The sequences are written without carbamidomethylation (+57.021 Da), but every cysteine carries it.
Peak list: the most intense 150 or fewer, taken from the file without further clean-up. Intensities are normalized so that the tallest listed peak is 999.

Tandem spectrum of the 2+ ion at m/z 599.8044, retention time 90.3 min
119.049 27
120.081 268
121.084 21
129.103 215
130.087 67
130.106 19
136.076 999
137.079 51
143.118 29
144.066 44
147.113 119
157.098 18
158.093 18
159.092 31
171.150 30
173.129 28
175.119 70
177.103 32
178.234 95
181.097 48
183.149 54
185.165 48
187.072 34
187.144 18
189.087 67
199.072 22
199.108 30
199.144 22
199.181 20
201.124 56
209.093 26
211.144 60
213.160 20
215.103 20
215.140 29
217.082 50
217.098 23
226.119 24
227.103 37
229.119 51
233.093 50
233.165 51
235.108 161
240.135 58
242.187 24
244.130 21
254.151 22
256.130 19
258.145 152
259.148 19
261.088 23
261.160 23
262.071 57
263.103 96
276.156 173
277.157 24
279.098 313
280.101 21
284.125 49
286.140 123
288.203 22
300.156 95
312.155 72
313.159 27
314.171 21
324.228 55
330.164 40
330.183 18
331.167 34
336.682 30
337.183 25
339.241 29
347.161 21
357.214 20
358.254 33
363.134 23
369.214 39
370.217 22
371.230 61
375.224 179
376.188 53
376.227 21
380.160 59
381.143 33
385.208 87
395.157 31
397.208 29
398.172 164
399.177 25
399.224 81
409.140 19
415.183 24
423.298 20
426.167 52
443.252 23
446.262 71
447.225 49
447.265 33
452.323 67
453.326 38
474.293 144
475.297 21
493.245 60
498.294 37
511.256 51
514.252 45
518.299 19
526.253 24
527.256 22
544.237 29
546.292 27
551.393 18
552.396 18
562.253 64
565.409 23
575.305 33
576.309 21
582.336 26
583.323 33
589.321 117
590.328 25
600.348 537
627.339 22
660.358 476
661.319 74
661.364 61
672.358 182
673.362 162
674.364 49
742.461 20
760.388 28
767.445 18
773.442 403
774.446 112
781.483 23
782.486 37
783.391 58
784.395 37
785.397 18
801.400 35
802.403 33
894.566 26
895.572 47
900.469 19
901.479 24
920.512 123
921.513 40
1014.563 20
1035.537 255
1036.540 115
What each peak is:
imm. F: 120.08
imm. F iso1: 121.08
y(1)-H2O: 129.10
y(1)-NH3: 130.09
y(1)-H2O iso1: 130.11
imm. Y: 136.08
imm. Y iso1: 137.08
y(1): 147.11
int. VV-CO: 171.15
int. AD: 187.07
int. VV: 199.14
int. VE-CO: 201.12
int. DV: 215.10
int. VE: 229.12
int. FI-CO: 233.17
int. N[Deamidated]F-CO: 235.11
y(2)-H2O: 258.15
y(2)-H2O iso1: 259.15
b(2)-H2O: 261.09
int. FI: 261.16
b(2)-NH3: 262.07
int. N[Deamidated]F: 263.10
y(2): 276.16
y(2) iso1: 277.16
b(2): 279.10
b(2) iso1: 280.10
int. ADV: 286.14
int. IAD: 300.16
int. DVV: 314.17
y(3)-H2O: 357.21
y(3): 375.22
int. N[Deamidated]FI: 376.19
y(3) iso1: 376.23
int. ADVV: 385.21
a(3): 398.17
a(3) iso1: 399.18
int. IADV: 399.22
b(3)-NH3: 409.14
b(3): 426.17
int. N[Deamidated]FIA: 447.23
y(4): 474.29
y(4) iso1: 475.30
y(5): 589.32
y(5) iso1: 590.33
y(6): 660.36
y(6) iso1: 661.36
y(7): 773.44
y(7) iso1: 774.45
y(8): 920.51
y(8) iso1: 921.51
y(9): 1035.54
y(9) iso1: 1036.54
Sequence: YN[Deamidated]FIADVVEK (firm, 99%)
Modified residues: deamidation on N2
Monoisotopic mass: 1197.5918 Da
Precursor error: +2.1 ppm
Bonds covered: 9 of 9
Order not shown by the fragments: none

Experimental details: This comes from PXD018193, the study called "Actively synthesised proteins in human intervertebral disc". Organism: Homo sapiens. Conditions of this sample: material: nucleus pulposus; treatment: ex vivo explant culture with heavy arginine and lysine in hypoxia (1% oxygen); time: 7 days; medium: arginine- and lysine-free alpha-MEM with 10% dialysed FBS, Arg6 and Lys4. Protease: trypsin. The measurements used Orbitrap Fusion Lumos as the mass spectrometer and HCD for fragmentation.